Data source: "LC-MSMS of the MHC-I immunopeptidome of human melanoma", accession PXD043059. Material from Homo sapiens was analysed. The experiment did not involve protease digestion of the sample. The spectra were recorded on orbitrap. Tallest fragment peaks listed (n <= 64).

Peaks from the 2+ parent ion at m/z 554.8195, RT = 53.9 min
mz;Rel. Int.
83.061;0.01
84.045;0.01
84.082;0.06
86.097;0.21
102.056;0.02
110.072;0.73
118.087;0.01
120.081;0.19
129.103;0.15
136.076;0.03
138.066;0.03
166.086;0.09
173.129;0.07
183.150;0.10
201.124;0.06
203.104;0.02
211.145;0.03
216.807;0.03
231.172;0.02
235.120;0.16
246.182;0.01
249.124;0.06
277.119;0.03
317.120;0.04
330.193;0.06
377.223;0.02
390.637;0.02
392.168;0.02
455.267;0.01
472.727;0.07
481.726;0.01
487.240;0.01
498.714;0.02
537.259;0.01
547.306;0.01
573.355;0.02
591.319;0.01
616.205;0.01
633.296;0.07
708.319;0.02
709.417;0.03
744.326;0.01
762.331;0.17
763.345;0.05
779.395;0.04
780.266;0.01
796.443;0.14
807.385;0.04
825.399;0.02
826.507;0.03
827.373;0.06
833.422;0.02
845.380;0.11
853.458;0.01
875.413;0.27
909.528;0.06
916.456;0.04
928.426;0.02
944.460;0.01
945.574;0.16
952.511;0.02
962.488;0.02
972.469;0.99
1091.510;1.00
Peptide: RVGIFPRTY (probable)
Mods: none
Precursor mass error: +5.0 ppm
Share of listed intensity explained: 13%
Backbone bonds with an ion: 5 of 8
From protein: Sorbin and SH3 domain-containing protein 1 (SORBS1, Q9BX66)
Position in protein: 838-846
Organism: Homo sapiens
Order not fixed by the main ion series: I4-F5, P6-R7, T8-Y9
Peaks accounted for: 86.097 is imm L/I, 120.081 is imm F, 136.076 is imm Y, 455.267 is b8-H2O^2+, 573.355 is b5, 779.395 is y6-NH3, 796.443 is y6, 826.507 is b7, 853.458 is y7, 909.528 is b8-H2O, 952.511 is y8